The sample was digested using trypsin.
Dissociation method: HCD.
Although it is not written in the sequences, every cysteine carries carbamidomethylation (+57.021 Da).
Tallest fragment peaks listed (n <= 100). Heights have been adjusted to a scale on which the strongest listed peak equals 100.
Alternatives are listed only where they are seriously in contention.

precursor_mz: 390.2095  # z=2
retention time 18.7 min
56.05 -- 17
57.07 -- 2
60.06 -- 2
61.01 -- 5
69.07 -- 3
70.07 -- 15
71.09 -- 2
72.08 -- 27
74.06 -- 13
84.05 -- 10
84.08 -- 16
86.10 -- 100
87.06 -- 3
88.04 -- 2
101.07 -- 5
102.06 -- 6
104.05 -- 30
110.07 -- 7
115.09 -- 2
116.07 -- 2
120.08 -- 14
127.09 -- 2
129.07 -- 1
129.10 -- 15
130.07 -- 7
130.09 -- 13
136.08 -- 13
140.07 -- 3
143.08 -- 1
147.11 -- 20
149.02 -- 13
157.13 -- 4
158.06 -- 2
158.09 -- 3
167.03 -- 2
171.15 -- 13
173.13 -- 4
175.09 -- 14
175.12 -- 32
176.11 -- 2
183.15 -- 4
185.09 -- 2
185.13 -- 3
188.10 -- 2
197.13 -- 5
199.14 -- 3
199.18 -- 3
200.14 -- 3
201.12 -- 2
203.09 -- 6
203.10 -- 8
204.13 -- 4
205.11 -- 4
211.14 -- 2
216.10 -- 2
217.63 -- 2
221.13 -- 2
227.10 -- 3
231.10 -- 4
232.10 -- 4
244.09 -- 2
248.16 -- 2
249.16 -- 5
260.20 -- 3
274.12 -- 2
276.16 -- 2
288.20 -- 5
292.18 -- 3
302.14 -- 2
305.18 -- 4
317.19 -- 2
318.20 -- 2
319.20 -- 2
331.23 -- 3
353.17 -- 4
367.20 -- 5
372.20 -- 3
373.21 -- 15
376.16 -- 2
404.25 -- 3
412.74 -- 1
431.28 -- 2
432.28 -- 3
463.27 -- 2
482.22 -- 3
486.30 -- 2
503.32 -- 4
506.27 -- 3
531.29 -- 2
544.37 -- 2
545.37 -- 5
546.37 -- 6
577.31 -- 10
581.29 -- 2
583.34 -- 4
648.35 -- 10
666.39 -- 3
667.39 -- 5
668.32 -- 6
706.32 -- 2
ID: TTM(+15.99)IAAR
Conf.: 35%
Peak assignments: 86.10 -> Imm-L/I, 175.12 -> y1, 104.05 -> Imm-M, 74.06 -> a1, 577.31 -> y5, 203.10 -> b2, 158.09 -> y1-NH3, 185.09 -> b2-H2O, 317.19 -> y3